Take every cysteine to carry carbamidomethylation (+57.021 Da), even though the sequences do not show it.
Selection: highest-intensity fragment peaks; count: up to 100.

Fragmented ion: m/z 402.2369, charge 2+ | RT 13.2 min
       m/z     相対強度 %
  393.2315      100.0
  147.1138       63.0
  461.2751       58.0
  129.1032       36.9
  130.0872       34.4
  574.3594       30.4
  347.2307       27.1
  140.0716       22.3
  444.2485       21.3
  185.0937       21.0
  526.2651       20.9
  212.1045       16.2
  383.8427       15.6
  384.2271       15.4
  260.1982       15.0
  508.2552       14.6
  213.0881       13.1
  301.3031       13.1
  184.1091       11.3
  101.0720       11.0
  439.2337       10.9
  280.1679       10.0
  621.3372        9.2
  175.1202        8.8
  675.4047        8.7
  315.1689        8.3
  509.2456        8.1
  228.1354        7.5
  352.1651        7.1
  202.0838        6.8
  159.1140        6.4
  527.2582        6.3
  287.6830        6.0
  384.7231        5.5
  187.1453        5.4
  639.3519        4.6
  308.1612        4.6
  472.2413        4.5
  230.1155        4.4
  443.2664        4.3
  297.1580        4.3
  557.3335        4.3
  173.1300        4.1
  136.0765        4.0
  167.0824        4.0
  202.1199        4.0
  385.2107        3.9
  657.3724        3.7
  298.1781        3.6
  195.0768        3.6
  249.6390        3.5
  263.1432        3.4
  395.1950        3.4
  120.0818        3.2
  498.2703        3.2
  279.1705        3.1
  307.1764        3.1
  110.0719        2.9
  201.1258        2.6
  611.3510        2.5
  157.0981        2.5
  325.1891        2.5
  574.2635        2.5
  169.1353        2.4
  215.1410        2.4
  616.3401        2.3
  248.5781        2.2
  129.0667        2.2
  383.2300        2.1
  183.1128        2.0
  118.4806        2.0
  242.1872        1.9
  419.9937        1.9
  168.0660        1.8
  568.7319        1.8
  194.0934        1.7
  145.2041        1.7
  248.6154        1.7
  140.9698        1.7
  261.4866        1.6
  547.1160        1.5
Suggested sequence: QTINSLK [99%]
PTMs: none; Chemical formula: C34H62N10O12; Monoisotopic mass: 802.4549 Da; Mass error: +5.4 ppm; Bond coverage: 6 of 6; Organism: Homo sapiens; Precursor neutral mass: 802.459 Da; Stretches of unproven order: none
Marked peaks: 101.07 a1; 129.10 y1-H2O; 130.09 y1-NH3; 147.11 y1; 173.13 SL-CO internal; 183.11 SL-H2O internal; 187.15 TI-CO internal; 201.13 SL internal; 202.08 NS internal; 202.12 a2; 212.10 b2-H2O; 213.09 b2-NH3; 215.14 TI internal; 228.14 IN internal; 230.12 b2; 242.19 y2-H2O; 260.20 y2; 279.17 y5-NH3++; 287.68 y5++; 297.16 INS-H2O internal; 315.17 INS internal; 325.19 b3-H2O; 347.23 y3; 393.23 prec-H2O++; 439.23 b4-H2O; 443.27 y4-H2O; 444.25 y4-NH3; 461.28 y4; 526.27 b5-H2O; 557.33 y5-NH3; 574.36 y5; 639.35 b6-H2O; 675.40 y6

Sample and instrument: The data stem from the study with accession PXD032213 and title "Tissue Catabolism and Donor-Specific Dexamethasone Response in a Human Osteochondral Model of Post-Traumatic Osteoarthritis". The sample under study is from Homo sapiens. Sample details: material: explant culture medium; clinical group: normal (Collins grade 0-1); treatment: no treatment; time: pooled medium days 3-21; medium: low-glucose phenol red-free DMEM. Enzymatic digestion was performed using trypsin. Acquisition details: instrument Q Exactive HF-X, fragmentation HCD.